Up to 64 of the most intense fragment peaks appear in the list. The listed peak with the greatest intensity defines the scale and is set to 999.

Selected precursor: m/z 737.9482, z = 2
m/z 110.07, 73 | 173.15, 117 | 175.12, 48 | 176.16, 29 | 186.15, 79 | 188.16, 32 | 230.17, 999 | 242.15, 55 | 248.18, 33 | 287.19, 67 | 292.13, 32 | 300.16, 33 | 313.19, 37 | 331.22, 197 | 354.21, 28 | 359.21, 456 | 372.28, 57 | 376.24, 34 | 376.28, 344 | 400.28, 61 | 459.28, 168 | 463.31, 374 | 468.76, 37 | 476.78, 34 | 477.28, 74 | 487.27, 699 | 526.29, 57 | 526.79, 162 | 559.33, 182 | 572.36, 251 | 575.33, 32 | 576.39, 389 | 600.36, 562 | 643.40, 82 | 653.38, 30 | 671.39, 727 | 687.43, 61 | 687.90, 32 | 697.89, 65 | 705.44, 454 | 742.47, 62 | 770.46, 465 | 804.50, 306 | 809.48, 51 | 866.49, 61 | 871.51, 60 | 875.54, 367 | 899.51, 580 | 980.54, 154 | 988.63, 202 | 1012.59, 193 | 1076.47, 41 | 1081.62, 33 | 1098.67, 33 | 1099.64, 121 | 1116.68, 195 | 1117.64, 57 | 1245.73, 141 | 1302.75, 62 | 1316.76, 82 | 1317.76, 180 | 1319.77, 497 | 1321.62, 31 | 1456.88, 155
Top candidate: (+229.16)-EQLAVELSK(+229.16)
Conf.: very strong
Alternatives: -
Mods: a TMT 6/10/11-plex tag on the N-terminus and a TMT 6/10/11-plex tag on K9
Chemical formula: C60[13C]8H117N13[15N]2O20
Calculated mass: 1473.8808 Da
Explained intensity: 74%
Bonds covered: 8 of 8
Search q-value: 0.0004
From protein: A-kinase anchoring protein 9 (AKAP9, A0A8C0T9C7)
Protein's organism: Canis lupus
Measured neutral mass: 1473.882 Da
Order taken from the database: none
Peak labels:
m/z 110.07, 73 <n/a> | 173.15, 117 <n/a> | 175.12, 48 <n/a> | 176.16, 29 <n/a> | 186.15, 79 <n/a> | 188.16, 32 <n/a> | 230.17, 999 <whole tag> | 242.15, 55 <int QL> | 248.18, 33 <n/a> | 287.19, 67 <n/a> | 292.13, 32 <n/a> | 300.16, 33 <int AVE> | 313.19, 37 <int QLA> | 331.22, 197 <a1> | 354.21, 28 <n/a> | 359.21, 456 <b1> | 372.28, 57 <n/a> | 376.24, 34 <n/a> | 376.28, 344 <y1> | 400.28, 61 <n/a> | 459.28, 168 <a2> | 463.31, 374 <y2> | 468.76, 37 <n/a> | 476.78, 34 <n/a> | 477.28, 74 <n/a> | 487.27, 699 <b2> | 526.29, 57 <n/a> | 526.79, 162 <n/a> | 559.33, 182 <n/a> | 572.36, 251 <a3> | 575.33, 32 <n/a> | 576.39, 389 <y3> | 600.36, 562 <b3> | 643.40, 82 <a4> | 653.38, 30 <b4-H2O> | 671.39, 727 <b4> | 687.43, 61 <y4-H2O> | 687.90, 32 <n/a> | 697.89, 65 <n/a> | 705.44, 454 <y4> | 742.47, 62 <a5> | 770.46, 465 <b5> | 804.50, 306 <y5> | 809.48, 51 <n/a> | 866.49, 61 <n/a> | 871.51, 60 <a6> | 875.54, 367 <y6> | 899.51, 580 <b6> | 980.54, 154 <n/a> | 988.63, 202 <y7> | 1012.59, 193 <b7> | 1076.47, 41 <n/a> | 1081.62, 33 <b8-H2O> | 1098.67, 33 <y8-H2O> | 1099.64, 121 <n/a> | 1116.68, 195 <y8> | 1117.64, 57 <n/a> | 1245.73, 141 <n/a> | 1302.75, 62 <n/a> | 1316.76, 82 <n/a> | 1317.76, 180 <n/a> | 1319.77, 497 <n/a> | 1321.62, 31 <n/a> | 1456.88, 155 <n/a>

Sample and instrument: The sample is from Canis lupus familiaris. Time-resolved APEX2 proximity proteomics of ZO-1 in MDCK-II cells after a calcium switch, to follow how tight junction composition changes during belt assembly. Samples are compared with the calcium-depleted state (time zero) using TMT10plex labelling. Sample conditions: strain: MDCK-II. The proteins underwent trypsin digestion. The spectra were recorded on Orbitrap Fusion Lumos.